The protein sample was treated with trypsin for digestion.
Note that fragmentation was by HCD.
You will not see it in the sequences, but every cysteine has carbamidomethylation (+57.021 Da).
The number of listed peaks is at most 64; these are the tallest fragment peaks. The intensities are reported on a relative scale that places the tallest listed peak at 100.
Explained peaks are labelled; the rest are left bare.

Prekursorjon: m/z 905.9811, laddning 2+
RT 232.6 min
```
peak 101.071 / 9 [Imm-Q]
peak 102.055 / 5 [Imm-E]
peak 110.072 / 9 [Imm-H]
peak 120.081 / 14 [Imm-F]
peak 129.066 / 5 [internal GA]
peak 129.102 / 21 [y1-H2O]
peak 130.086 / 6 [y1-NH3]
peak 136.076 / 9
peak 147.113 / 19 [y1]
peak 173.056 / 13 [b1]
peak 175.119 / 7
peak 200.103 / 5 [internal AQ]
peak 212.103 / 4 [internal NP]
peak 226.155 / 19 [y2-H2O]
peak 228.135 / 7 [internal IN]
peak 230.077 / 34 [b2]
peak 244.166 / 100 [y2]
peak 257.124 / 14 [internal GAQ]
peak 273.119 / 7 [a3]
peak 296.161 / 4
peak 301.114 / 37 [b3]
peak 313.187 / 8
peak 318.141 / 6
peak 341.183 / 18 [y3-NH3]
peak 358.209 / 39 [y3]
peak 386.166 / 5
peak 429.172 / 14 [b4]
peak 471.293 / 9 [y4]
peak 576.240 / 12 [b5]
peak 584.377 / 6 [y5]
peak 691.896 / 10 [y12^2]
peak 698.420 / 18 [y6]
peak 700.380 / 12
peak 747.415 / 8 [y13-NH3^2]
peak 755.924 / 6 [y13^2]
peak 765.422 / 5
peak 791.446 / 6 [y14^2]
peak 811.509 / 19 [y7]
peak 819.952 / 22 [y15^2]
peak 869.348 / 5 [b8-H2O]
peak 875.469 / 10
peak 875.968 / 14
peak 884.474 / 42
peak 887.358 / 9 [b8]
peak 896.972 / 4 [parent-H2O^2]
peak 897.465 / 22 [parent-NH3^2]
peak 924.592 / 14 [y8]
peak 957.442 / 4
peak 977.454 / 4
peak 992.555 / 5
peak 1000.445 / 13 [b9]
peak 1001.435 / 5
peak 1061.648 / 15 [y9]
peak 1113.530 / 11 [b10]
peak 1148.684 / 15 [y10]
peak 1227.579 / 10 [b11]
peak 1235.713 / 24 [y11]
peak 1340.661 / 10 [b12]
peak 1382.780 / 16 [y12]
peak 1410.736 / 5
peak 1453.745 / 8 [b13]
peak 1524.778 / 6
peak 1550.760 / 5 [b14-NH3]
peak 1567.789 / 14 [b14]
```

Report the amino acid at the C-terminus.
K, that is, lysine.

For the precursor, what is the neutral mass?
Neutral mass = 2 × (m/z − 1.00728) = 1809.948 Da.

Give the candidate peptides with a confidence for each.
(carb)-EGAQFSSHLINLLNPK, firm

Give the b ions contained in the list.
b1, b2, b3, b4, b5, b8, b9, b10, b11, b12, b13 and b14.